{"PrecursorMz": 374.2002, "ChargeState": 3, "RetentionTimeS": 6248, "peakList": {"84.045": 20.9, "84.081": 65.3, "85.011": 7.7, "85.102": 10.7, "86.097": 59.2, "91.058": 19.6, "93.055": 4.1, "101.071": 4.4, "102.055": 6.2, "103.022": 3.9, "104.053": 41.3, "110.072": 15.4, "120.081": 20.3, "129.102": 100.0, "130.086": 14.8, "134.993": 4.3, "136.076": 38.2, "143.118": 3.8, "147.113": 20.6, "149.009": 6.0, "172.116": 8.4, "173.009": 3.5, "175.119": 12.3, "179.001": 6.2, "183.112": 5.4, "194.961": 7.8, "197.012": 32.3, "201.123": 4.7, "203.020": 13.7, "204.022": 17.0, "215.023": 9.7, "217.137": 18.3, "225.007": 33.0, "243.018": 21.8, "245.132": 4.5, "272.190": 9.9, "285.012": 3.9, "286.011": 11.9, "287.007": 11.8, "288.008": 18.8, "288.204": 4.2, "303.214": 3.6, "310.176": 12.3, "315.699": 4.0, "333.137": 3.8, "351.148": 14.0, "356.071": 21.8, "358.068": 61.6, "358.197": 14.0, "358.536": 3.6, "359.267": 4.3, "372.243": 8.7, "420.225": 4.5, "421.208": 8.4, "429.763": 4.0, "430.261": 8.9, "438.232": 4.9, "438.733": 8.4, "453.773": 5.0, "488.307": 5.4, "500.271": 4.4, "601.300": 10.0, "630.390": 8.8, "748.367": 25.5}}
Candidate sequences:
1. MIKFYQYK [99%]
Modified residues: none
Molecular formula: C55H81N11O12S
Theoretical neutral mass: 1119.5787 Da
Precursor mass error: +0.1 ppm
Cleavages seen: 6 of 7
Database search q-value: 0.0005
Precursor neutral mass: 1119.579 Da
Annotated peaks: y(1)-H2O = 129.102, Imm-K-NH3 = 84.081, Imm-L/I = 86.097, Imm-M = 104.053, Imm-Y = 136.076, y(5) = 748.367, Imm-Q-NH3 = 84.045, y(1) = 147.113, Imm-F = 120.081, a(2) = 217.137, y(1)-NH3 = 130.086, y(2) = 310.176, y(4) = 601.300, y(3)-NH3 = 421.208, y(6)²⁺ = 438.733, y(3) = 438.232, y(3)-H2O = 420.225, b(2) = 245.132, Imm-Q = 101.071

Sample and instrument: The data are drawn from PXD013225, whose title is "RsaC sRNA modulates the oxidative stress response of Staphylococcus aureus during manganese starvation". Taxon: Staphylococcus aureus. Recorded for this sample: material: cytoplasmic proteins; method: label-free nanoLC-MS/MS. The protein sample was treated with trypsin for digestion.